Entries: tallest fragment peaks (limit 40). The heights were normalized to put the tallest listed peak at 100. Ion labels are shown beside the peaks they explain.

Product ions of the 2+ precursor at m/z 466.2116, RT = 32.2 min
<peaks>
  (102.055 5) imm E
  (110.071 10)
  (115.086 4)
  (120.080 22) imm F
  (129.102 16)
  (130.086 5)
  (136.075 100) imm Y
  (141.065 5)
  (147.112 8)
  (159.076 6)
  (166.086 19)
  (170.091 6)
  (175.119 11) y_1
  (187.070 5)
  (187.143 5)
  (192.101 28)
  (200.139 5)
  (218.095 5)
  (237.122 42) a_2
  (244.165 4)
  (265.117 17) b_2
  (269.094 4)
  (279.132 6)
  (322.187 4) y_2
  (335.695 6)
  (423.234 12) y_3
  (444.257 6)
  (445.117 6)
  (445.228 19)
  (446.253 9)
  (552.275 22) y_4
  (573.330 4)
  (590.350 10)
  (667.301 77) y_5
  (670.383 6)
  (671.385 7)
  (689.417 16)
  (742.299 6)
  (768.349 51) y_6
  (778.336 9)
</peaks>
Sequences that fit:
1) YTDETFR | secure, 99%
Modifications: none
Formula: C41H58N10O15
Error: +0.4 ppm
Cleavages seen: 6 of 6
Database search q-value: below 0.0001
Organism: Homo sapiens
Precursor neutral mass: 930.409 Da
Specificity: one end was not made by the enzyme

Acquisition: Sampled organism(s): Homo sapiens. Conditions of this sample: material: tracheal aspirate; clinical group: intubated premature infant with lung injury. Digestion: trypsin. The instrument was Q Exactive, and the fragmentation method was HCD.